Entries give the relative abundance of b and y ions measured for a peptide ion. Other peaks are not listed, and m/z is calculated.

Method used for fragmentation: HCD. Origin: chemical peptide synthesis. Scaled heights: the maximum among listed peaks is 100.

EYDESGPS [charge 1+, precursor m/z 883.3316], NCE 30
203.103:100 y2
260.124:31 y3
408.140:23 b3
347.156:21 y4
293.113:8 b2
537.183:8 b4
681.236:4 b6
476.199:3 y5
624.215:3 b5
591.226:2 y6

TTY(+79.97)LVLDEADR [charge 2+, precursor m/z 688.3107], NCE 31
718.337:100 y6
817.405:67 y7
1173.519:52 y9
605.253:48 y5
446.132:45 b3
930.489:44 y8
559.216:38 b4
490.226:34 y4
203.103:20 b2
175.119:14 y1
361.183:12 y3
658.285:11 b5
637.787:5 y10^2
290.146:4 y2
771.369:1 b6
1274.566:1 y10

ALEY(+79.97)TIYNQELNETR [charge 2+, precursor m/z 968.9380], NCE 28
1166.544:100 y9
1003.480:69 y8
889.437:30 y7
1380.675:29 y11
1279.628:28 y10
761.379:26 y6
519.252:25 y4
632.336:22 y5
276.167:20 y2
557.201:19 b4
185.128:17 b2
314.171:16 b3
658.248:16 b5
405.209:12 y3
771.332:11 b6
934.396:9 b7
175.119:8 y1
1623.705:6 y12
933.419:2 y14^2
1176.497:2 b9

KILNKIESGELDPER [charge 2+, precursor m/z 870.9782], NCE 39
401.214:100 y3
175.119:32 y1
1031.464:12 y9
242.186:11 b2
1144.548:10 y10
355.270:8 b3
902.421:7 y8
469.313:4 b4
629.325:4 y5
1272.643:4 y11
815.389:3 y7
304.162:2 y2
516.241:2 y4
1499.770:2 y13
758.368:1 y6

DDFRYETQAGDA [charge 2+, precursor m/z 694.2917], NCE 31
1055.443:100 b8
826.337:94 b6
205.082:85 y2
1126.480:69 b9
927.384:55 b7
1183.501:50 b10
333.140:33 y4
534.231:31 b4
464.196:28 b7^2
262.103:26 y3
528.225:17 b8^2
231.061:16 b2
563.744:14 b9^2
562.247:13 y6
461.199:10 y5

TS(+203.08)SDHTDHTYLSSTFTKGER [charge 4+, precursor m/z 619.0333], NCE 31
1012.506:100 y9
694.656:64 y18^3
1125.590:48 y10
695.354:44 y12^2
627.303:38 y16^3
737.394:37 y6
925.474:36 y8
175.119:35 y1
590.326:34 y5
723.991:34 b18^3
644.830:33 y11^2
563.299:32 y10^2
361.183:30 y3
181.095:27 y3^2
838.442:26 y7
871.921:25 y15^2
489.278:15 y4
940.450:15 y16^2
506.757:13 y9^2
1041.480:12 y18^2
1288.653:12 y11